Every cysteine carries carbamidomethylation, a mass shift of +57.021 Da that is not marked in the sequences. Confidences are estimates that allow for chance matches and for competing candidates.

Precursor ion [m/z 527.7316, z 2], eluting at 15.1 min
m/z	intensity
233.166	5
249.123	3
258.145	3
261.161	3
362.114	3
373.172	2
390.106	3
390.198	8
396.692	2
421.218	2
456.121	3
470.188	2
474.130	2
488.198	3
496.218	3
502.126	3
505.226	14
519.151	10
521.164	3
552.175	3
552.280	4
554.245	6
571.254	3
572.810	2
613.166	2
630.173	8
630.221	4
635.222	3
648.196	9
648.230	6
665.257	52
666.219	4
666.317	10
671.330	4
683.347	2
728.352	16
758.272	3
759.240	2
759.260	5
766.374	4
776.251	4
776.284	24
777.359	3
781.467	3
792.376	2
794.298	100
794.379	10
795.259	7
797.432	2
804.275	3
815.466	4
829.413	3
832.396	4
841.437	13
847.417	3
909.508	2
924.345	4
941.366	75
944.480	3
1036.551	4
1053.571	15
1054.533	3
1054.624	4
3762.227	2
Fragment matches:
505.226,y4
794.298,y6
941.366,y7
261.161,b2
390.198,b3
665.257,b5
258.145,y2-18
373.172,y3-17
488.198,y4-17
648.230,y5-17
776.284,y6-18
924.345,y7-17
233.166,a2
390.106,int(CDN)
519.151,int(ECDN)
552.175,int(FECD)
First choice: IFECDNEK [99%]
PTMs: only the fixed ones
Monoisotopic mass: 1053.4437 Da
Precursor error: +4.7 ppm
Bond coverage: 5 of 7
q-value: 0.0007
Observed mass: 1053.449 Da
Stretches of unproven order: N6-K8

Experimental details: The biological source of the sample is Adineta vaga. Sample details: material: whole animal soluble protein extract. Proteins were proteolysed with trypsin. Which instrument? timsTOF Pro.